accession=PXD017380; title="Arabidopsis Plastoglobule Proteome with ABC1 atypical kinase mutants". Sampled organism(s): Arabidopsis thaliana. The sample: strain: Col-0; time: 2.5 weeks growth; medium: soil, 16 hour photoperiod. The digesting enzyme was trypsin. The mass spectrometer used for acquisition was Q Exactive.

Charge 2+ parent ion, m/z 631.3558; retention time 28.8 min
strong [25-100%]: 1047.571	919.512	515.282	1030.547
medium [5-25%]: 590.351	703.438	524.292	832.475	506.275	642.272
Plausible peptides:
  TIQSEISDLKK [99%]
Formula: C54H96N14O20
Calculated monoisotopic mass: 1260.6925 Da
Precursor error: +3.6 ppm
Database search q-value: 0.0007
Stretches of unproven order: T1-I2, S7-K11
Peak annotations: y(9)-H2O²⁺ at 515.28 | y(9)²⁺ at 524.29 | y(5) at 590.35 | y(6) at 703.44 | y(7) at 832.48 | y(8) at 919.51 | y(9)-NH3 at 1030.55 | y(9) at 1047.57